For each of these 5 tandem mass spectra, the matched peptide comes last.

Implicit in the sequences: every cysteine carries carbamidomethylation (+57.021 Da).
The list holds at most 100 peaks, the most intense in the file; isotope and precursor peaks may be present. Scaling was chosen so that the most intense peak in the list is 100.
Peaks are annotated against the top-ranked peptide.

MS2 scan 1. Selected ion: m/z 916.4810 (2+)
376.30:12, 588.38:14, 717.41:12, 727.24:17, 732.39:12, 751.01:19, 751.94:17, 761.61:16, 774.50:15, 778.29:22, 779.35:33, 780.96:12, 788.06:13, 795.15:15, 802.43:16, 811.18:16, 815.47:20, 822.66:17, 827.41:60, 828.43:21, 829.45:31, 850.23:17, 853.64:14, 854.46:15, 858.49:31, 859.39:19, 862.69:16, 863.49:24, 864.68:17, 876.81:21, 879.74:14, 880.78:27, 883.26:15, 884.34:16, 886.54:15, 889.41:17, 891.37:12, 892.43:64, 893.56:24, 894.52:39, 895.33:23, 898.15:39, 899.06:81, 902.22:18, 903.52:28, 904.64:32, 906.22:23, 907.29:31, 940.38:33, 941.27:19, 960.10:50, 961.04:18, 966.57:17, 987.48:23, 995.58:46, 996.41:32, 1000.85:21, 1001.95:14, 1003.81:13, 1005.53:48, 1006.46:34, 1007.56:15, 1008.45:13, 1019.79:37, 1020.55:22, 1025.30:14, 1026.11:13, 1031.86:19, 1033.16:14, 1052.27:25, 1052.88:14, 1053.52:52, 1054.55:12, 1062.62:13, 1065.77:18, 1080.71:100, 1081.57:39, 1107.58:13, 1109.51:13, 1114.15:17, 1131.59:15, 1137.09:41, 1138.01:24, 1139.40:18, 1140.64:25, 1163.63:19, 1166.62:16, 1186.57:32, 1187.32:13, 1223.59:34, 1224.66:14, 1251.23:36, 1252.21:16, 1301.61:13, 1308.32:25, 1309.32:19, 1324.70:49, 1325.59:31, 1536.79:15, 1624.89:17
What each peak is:
mz,ion
779.35,b(8)
827.41,y(7)
828.43,y(7) 13C
829.45,b(16)++
892.43,b(9)
893.56,b(9) 13C
907.29,prec-H2O++
940.38,y(8)
941.27,y(8) 13C
987.48,b(10)-H2O
1005.53,b(10)
1006.46,b(10) 13C
1053.52,y(9)
1054.55,y(9) 13C
1062.62,b(11)
1163.63,b(12)
1166.62,y(10)
1223.59,y(11)
1224.66,y(11) 13C
1324.70,y(12)
1325.59,y(12) 13C
1536.79,y(14)
Candidate peptides:
1. AHSLVTGIILGTYEDSR [0.99]
Molecular formula: C80H130N22O27 | Protein: Cytosol aminopeptidase domain-containing protein (KP509_25G052500, A0A8T2RS95) | Observed mass: 1830.947 Da | Residues the ladder does not order: A1-S3, L4-V5, Y13-S16

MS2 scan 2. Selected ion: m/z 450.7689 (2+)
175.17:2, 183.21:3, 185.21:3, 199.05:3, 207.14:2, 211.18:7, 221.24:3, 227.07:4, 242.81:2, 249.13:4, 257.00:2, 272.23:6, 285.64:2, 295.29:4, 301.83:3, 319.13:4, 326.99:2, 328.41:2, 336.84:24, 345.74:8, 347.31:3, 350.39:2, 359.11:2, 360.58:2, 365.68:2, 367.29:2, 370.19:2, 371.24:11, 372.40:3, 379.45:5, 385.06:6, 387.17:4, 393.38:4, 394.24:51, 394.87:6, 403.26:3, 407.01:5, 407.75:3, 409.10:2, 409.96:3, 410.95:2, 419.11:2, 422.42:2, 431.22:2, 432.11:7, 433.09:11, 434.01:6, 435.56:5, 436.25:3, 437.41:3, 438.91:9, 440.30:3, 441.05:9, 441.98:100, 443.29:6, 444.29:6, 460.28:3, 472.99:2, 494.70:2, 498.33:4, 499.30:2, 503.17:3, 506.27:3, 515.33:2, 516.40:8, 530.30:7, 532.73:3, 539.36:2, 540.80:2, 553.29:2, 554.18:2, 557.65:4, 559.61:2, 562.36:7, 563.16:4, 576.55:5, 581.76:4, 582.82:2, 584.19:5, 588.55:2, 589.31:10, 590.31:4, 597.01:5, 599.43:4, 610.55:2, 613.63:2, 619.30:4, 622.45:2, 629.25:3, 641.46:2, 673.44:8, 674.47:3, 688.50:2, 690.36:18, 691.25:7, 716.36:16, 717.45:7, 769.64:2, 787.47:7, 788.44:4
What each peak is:
mz,ion
175.17,y(1)
183.21,a(2)
211.18,b(2)
272.23,y(2)
336.84,y(6)-H2O++
371.24,y(3)
372.40,y(3) 13C
394.24,y(7)++
441.98,prec-H2O++
530.30,b(5)
589.31,y(5)
590.31,y(5) 13C
673.44,y(6)-NH3
674.47,y(6)-NH3 13C
690.36,y(6)
691.25,y(6) 13C
787.47,y(7)
788.44,y(7) 13C
Candidate peptides:
1. LPTFAVPR [0.99]
Molecular formula: C43H69N11O10 | Protein: Aminopeptidase (KP509_09G084800, A0A8T2U8N0) | Observed mass: 899.523 Da | Residues the ladder does not order: F4-A5

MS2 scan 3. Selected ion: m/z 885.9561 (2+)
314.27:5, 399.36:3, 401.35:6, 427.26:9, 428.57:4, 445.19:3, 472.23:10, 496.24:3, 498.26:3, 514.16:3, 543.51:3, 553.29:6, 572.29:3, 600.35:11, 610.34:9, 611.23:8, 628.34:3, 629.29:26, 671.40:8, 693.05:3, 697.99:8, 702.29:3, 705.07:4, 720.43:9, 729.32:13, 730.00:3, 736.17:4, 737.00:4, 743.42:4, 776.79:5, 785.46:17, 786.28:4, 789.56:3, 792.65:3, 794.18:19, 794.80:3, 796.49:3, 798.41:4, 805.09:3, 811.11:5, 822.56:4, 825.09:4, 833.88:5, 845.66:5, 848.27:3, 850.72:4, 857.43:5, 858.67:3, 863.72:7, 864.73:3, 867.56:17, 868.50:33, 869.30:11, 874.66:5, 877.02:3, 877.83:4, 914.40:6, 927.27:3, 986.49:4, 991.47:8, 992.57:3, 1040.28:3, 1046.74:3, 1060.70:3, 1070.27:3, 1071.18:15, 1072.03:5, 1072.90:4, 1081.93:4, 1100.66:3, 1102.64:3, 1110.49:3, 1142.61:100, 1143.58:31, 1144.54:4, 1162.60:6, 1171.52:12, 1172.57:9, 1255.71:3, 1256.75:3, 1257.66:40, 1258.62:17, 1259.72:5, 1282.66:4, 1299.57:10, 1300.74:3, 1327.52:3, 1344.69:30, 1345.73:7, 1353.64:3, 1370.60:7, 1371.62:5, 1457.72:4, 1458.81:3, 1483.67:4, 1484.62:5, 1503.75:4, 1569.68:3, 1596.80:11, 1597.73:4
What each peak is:
mz,ion
314.27,b(3)
401.35,y(3)
427.26,b(4)
472.23,y(4)
496.24,b(5)-H2O
600.35,y(6)
629.29,b(6)
671.40,y(7)
720.43,y(14)-H2O++
729.32,y(14)++
785.46,y(8)
786.28,y(8) 13C
794.18,y(15)++
857.43,b(8)
914.40,y(9)
986.49,b(9)
1142.61,y(11)
1143.58,y(11) 13C
1171.52,b(11)
1172.57,b(11) 13C
1257.66,y(12)
1258.62,y(12) 13C
1299.57,b(13)
1300.74,b(13) 13C
1344.69,y(13)
1345.73,y(13) 13C
1353.64,b(14)-NH3
1370.60,b(14)
1371.62,b(14) 13C
1457.72,y(14)
1458.81,y(14) 13C
1483.67,b(15)
1484.62,b(15) 13C
1596.80,b(16)
1597.73,b(16) 13C
Candidate peptides:
1. AIELSDPMENAGAALIR [0.99]
Molecular formula: C75H127N21O26S | Protein: Uncharacterized protein (KP509_01G061000, A0A8T2VDJ4) | Observed mass: 1769.898 Da | Residues the ladder does not order: A1-I2, P7-M8, G12-A13

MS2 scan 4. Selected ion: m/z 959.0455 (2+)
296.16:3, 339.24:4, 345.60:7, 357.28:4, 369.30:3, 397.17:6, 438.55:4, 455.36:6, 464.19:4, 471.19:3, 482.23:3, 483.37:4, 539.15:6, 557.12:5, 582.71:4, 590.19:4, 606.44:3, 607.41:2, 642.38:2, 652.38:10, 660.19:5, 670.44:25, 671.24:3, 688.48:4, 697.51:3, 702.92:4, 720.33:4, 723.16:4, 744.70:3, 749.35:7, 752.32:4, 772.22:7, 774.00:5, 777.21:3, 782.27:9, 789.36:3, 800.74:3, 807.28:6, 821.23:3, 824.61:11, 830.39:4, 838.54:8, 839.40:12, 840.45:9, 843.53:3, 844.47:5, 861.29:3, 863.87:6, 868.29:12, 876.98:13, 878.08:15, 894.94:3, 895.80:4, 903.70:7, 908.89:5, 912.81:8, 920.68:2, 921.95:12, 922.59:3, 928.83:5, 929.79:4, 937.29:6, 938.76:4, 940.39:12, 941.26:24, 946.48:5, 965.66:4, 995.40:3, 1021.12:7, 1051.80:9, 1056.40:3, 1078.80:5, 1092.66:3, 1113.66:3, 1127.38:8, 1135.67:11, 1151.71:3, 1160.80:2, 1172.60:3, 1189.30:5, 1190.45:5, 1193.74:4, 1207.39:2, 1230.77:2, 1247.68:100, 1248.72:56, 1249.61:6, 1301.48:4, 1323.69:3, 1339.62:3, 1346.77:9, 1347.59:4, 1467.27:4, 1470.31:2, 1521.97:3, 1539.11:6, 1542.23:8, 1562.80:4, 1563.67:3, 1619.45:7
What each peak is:
mz,ion
642.38,a(7)
652.38,b(7)-H2O
670.44,b(7)
749.35,b(8)-H2O
782.27,y(6) or y(14)++
838.54,y(15)++ or a(9)
839.40,y(7)
1135.67,b(12)
1230.77,y(11)-NH3
1247.68,y(11)
1248.72,y(11) 13C
1346.77,y(12)
1347.59,y(12) 13C
1562.80,y(14)
1563.67,y(14) 13C
Candidate peptides:
1. ALGIDTVPVLVGPFSYLR [0.99]
Molecular formula: C91H145N21O24 | Protein: 5-methyltetrahydropteroyltriglutamate--homocysteine S-methyltransferase (KP509_14G083200, A0A8T2TEU5) | Observed mass: 1916.076 Da | Residues the ladder does not order: A1-I4, D5-T6, P8-V11, P13-R18

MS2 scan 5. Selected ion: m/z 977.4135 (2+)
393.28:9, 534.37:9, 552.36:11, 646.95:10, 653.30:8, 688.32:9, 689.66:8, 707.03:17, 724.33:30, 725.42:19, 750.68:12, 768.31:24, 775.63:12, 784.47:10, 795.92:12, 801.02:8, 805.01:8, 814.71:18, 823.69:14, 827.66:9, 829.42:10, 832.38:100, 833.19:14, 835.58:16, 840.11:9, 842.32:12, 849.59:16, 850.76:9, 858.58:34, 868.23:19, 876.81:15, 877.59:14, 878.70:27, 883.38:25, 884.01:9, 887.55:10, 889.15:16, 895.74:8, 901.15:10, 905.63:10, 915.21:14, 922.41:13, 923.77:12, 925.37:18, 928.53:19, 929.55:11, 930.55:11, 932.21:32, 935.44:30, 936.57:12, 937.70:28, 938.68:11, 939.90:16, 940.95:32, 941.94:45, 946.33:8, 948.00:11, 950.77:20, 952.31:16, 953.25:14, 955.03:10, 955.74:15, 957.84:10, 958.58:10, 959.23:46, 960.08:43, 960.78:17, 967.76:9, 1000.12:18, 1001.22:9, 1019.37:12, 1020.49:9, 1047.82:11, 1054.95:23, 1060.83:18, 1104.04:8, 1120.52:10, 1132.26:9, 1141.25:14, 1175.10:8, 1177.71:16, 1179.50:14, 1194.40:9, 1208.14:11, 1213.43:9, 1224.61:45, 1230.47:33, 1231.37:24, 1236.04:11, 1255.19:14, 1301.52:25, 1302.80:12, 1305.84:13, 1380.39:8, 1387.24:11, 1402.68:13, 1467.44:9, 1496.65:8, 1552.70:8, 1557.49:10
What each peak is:
mz,ion
534.37,b(5)-H2O
552.36,b(5)
653.30,b(6)
724.33,b(7)
922.41,y(8)
935.44,b(9)
936.57,b(9) 13C
1019.37,y(9)
1020.49,y(9) 13C
1179.50,b(11)
1230.47,y(11)
1231.37,y(11) 13C
1301.52,y(12)
1402.68,y(13)
1552.70,b(15)
Candidate peptides:
1. EPEPVTAPNPM[+15.9949]DNSGYGY [0.90]
Molecular formula: C84H120N20O32S | Protein: Uncharacterized protein (KP509_21G040000, A0A8T2SCQ5) | Observed mass: 1952.812 Da | Residues the ladder does not order: E1-V5, P8-N9, D12-G15, Y16-Y18

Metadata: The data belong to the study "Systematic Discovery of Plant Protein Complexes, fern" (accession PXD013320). The sample comes from Ceratopteris richardii. Proteins were proteolysed with trypsin. Spectrometer: Orbitrap Fusion. Fragments were measured at unit resolution, so match them within 0.5 m/z.